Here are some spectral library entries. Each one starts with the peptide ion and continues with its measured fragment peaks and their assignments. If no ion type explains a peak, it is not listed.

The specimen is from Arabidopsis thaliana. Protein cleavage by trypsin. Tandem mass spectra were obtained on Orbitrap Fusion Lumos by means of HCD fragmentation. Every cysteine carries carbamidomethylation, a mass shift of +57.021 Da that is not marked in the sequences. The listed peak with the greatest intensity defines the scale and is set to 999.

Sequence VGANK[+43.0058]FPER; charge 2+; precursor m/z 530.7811
120.081 217 immonium F
129.102 999 a2
157.097 489 b2
158.093 118 y1-NH3
175.119 364 y1
228.134 164 b3
401.214 888 y3
545.268 628 int. K[+43.0058]FPE
548.283 893 y4
701.371 133 y5-H2O
702.362 198 y5-NH3
719.383 133 y5
815.416 244 y6-H2O
816.407 252 y6-NH3
833.426 159 y6
887.444 131 y7-NH3
944.458 209 y8-NH3
961.483 201 y8
Chance of being right: 90%